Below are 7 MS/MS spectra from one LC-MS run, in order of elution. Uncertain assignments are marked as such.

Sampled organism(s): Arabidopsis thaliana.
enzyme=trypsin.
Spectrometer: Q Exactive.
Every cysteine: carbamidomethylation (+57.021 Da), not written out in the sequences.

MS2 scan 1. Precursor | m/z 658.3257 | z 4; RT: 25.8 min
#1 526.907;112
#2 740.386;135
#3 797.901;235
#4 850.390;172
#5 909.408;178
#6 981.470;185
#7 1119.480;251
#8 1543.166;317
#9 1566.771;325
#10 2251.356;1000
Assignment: QRPVSQPDKQDLSDVSPM[Oxidation]QETTK (confidence 0.60) / other (confidence 0.40)
Peaks accounted for:
- b13++, 740.39
- b14++, 797.90
- y7, 850.39

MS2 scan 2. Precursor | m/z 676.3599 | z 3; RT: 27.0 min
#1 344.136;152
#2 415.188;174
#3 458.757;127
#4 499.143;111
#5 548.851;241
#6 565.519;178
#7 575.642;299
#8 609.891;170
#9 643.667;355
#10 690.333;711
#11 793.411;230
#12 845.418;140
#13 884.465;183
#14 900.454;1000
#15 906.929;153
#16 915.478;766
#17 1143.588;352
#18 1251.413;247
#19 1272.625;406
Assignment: VKDVEALEVEPKPETSEK (confidence 0.90)
Peaks accounted for:
- y6, 690.33
- y14++, 793.41
- b8, 884.47
- y16++, 900.45
- y8, 915.48
- y10, 1143.59
- y11, 1272.63

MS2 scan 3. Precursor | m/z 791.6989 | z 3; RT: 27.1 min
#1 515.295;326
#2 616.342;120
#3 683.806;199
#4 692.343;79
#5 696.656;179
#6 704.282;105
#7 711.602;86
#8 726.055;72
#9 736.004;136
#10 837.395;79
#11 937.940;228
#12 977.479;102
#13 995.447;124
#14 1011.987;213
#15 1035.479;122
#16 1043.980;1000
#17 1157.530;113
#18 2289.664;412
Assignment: ATNPDSNGSSHGTGLDM[Oxidation]VTPVSGR (confidence 0.90)
Peaks accounted for:
- y5, 515.30
- y6, 616.34
- y17++, 837.40
- y19++, 937.94
- y9, 977.48
- y20++, 995.45
- y21++, 1043.98

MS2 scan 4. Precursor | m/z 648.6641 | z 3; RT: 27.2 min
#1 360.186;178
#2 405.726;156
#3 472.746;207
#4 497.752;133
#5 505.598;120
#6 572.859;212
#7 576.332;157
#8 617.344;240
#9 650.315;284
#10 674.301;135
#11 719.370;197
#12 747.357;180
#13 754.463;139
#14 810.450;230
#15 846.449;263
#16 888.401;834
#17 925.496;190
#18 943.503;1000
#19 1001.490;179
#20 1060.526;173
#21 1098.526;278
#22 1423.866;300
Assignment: AKGENSSVDIPTQNSIQR (confidence 0.90)
Peaks accounted for:
- y5, 617.34
- b7, 674.30
- y7, 846.45
- b9, 888.40
- y8-H2O, 925.50
- y8, 943.50
- b10, 1001.49
- b11, 1098.53

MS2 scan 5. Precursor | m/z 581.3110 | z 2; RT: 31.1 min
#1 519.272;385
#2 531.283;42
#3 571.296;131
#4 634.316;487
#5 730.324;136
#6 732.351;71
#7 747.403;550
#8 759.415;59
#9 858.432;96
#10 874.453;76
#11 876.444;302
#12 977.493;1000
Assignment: AITELDGVTSR (confidence 0.90)
Peaks accounted for:
- y6, 634.32
- y7, 747.40
- y8-H2O, 858.43
- y8, 876.44
- y9, 977.49

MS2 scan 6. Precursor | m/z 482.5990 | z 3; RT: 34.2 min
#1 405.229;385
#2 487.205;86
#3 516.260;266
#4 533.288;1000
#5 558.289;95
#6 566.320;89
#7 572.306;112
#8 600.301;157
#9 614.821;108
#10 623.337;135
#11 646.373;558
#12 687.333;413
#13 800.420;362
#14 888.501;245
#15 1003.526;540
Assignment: TVNKDELLQMVR (confidence 0.99)
Peaks accounted for:
- y3, 405.23
- y4-NH3, 516.26
- y4, 533.29
- b5, 558.29
- y9++, 566.32
- y10-NH3++, 614.82
- y10++, 623.34
- y5, 646.37
- b6, 687.33
- b7, 800.42
- y7, 888.50
- y8, 1003.53

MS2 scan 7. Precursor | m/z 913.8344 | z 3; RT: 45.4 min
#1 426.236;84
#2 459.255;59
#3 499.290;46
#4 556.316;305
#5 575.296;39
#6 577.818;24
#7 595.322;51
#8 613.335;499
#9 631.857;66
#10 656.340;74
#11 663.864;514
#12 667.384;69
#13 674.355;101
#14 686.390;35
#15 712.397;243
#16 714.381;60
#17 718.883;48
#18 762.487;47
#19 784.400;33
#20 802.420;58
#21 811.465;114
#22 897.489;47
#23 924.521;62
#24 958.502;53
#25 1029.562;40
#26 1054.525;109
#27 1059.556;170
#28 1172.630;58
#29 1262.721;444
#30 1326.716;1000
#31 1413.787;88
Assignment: FTPTQVGAIISGIQPGLTM[Oxidation]VVGPPGTGK (confidence 0.90)
Peaks accounted for:
- internal PTQV, 426.24
- y5, 459.26
- y6, 556.32
- b5, 575.30
- y12-H2O++, 577.82
- y7-H2O, 595.32
- y7, 613.34
- b6-H2O, 656.34
- y14++, 663.86
- b6, 674.36
- y8, 712.40
- y15-H2O++, 718.88
- b8-H2O, 784.40
- b8, 802.42
- y9, 811.47
- b9-H2O, 897.49
- y10, 958.50
- y11, 1059.56
- b12, 1172.63
- y14-CH4SO, 1262.72
- y14, 1326.72
- b14, 1413.79